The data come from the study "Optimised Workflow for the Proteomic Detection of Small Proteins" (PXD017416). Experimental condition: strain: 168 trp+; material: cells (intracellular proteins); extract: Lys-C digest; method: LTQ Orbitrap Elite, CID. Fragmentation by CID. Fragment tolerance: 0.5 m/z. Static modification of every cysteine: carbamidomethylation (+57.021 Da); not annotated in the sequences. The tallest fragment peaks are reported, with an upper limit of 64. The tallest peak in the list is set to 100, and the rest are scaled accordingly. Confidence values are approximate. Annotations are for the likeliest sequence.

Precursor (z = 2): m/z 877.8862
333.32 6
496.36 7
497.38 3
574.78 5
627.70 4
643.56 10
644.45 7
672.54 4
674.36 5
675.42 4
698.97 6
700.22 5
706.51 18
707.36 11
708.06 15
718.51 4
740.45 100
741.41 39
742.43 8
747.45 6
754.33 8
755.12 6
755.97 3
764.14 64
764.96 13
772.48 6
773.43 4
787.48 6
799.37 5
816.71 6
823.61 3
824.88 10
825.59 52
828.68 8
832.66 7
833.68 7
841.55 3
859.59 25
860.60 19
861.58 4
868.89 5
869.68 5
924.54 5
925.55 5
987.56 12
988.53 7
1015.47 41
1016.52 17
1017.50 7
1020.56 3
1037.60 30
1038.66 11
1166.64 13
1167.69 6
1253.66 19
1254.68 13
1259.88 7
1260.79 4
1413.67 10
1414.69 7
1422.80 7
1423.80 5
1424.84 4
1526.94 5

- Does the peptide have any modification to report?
  No, nothing to report.

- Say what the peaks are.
  - 333.32: y3
- 496.36: y4
- 497.38: y4 isotope
- 643.56: y5
- 718.51: b6
- 740.45: y6
- 741.41: y6 isotope
- 764.14: y12 2+
- 828.68: y13 2+
- 859.59: y7-H2O
- 987.56: a8
- 1015.47: b8
- 1016.52: b8 isotope
- 1020.56: y8-NH3
- 1037.60: y8
- 1038.66: y8 isotope
- 1166.64: y9
- 1167.69: y9 isotope
- 1253.66: y10
- 1254.68: y10 isotope
- 1413.67: y11
- 1414.69: y11 isotope
- 1422.80: b11
- 1423.80: b11 isotope

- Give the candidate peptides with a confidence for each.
  * VEICSECHPFYTGR (0.99)

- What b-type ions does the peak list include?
  b6, b8 and b11.

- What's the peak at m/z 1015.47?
  m/z 1015.47 is labelled b8, which refers to the first 8 residues (VEICSECH), charge 1+.